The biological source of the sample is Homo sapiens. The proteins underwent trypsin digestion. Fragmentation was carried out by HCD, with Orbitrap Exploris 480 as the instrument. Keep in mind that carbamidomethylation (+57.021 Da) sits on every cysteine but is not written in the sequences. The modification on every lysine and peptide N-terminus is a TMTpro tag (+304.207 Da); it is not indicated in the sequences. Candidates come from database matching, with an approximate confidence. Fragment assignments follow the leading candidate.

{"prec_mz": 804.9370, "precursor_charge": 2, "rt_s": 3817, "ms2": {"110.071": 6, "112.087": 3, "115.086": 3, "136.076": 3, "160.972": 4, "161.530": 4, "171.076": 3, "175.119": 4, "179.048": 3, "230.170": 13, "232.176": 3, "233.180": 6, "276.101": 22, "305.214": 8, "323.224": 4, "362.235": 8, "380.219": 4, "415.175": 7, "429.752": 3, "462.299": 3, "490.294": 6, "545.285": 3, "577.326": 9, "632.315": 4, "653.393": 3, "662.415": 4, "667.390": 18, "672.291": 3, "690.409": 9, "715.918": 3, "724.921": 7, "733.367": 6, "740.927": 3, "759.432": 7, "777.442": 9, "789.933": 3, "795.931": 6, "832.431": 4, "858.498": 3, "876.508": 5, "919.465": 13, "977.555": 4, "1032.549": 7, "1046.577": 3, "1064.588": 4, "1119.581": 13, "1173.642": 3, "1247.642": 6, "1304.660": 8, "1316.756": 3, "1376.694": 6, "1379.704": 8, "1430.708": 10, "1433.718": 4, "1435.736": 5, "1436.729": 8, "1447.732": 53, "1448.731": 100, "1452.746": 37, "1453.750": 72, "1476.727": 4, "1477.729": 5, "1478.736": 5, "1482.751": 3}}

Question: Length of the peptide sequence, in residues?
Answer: Its length is 12 residues.

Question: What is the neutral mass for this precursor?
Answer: In daltons, 1607.859, from (m/z − 1.00728) × 2.

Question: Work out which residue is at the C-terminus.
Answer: Cysteine [C].

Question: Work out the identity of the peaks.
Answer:
y1+ +C 179.048
y2+ +P 276.101
y4+ +IR 545.285
y5+ +S 632.315
y6+ +T 733.367
y7+ +V 832.431
y8+ +S 919.465
y9+ +I 1032.549
y10+ +S 1119.581
y11+ +Q 1247.642
b1+ +G 362.235
b2+ +Q 490.294
b3+ +S 577.326
b4+ +I 690.409
b5+ +S 777.442
b6+ +V 876.508
b7+ +T 977.555
b8+ +S 1064.588
b10++ +IR 667.390
b11++ +P 715.918
y3-NH3+ 415.175
b5-H2O+ 759.432
b6-H2O+ 858.498
b8-H2O+ 1046.577
b10-NH3+ 1316.756
a2+ 462.299
a4+ 662.415
precursor-H2O++ 795.931
immonium R-NH3 112.087
cleaved tag 305.214

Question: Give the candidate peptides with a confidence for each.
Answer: GQSISVTSIRPC
Confidence: 0.99

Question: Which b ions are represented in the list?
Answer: b1, b2, b3, b4, b5, b6, b7, b8, b10 and b11.

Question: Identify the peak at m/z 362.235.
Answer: m/z 362.235 represents b1+, namely the first residue (G), charge 1+.

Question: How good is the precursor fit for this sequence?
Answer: A theoretical m/z of 804.9386 puts the error at -1.9 ppm.